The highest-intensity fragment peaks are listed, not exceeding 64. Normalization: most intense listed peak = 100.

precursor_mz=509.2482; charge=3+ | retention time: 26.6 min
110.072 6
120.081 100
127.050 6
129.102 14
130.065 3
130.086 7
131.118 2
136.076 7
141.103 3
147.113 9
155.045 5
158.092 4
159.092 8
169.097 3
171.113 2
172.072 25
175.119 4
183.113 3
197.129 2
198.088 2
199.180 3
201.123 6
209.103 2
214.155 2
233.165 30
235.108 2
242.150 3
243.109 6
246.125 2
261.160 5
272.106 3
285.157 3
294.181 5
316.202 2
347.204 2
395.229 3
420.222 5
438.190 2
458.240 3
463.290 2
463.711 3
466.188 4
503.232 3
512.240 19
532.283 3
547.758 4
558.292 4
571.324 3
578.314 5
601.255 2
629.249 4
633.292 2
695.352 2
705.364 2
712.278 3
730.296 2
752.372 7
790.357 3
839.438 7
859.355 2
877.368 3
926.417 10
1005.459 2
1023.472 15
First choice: FLGNAPC[Propionamide]GHYTFK (confidence 0.90)
Elemental formula: C71H100N18O18S; Matched intensity: 74%; Bonds covered: 10 of 12; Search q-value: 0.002; Source protein: Large ribosomal subunit protein mL46 (MRPL46, Q9H2W6); Location: 204-216; Organism: Homo sapiens; Measured neutral mass: 1524.723 Da; Stretches of unproven order: F1-L2, G3-N4
Identified fragments:
- immonium H, 110.07
- immonium F, 120.08
- y1-H2O+, 129.10
- y1-NH3+, 130.09
- immonium Y, 136.08
- AP-CO internal, 141.10
- y1+, 147.11
- AP internal, 169.10
- LG internal, 171.11
- GN internal, 172.07
- a2+, 233.17
- GNA internal, 243.11
- b2+, 261.16
- PC[Propionamide] internal, 272.11
- LGN internal, 285.16
- y2+, 294.18
- y3+, 395.23
- y7++, 463.71
- PC[Propionamide]GH internal, 466.19
- y8-H2O++, 503.23
- y8++, 512.24
- y9++, 547.76
- y4+, 558.29
- PC[Propionamide]GHY internal, 629.25
- y11++, 633.29
- y5+, 695.35
- PC[Propionamide]GHYT internal, 730.30
- y6+, 752.37
- y7+, 926.42
- y8-H2O+, 1005.46
- y8+, 1023.47

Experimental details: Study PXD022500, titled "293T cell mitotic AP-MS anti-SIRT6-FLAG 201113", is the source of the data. Organism: Homo sapiens. Experimental condition: strain: HEK293T; material: cells; treatment: paclitaxel (mitotic arrest); time: mitosis; medium: DMEM with 10% fetal bovine serum; extract: anti-FLAG immunoprecipitation, in-gel digest. The enzyme used for digestion was trypsin. Fragmentation by HCD; spectra measured on Q Exactive HF.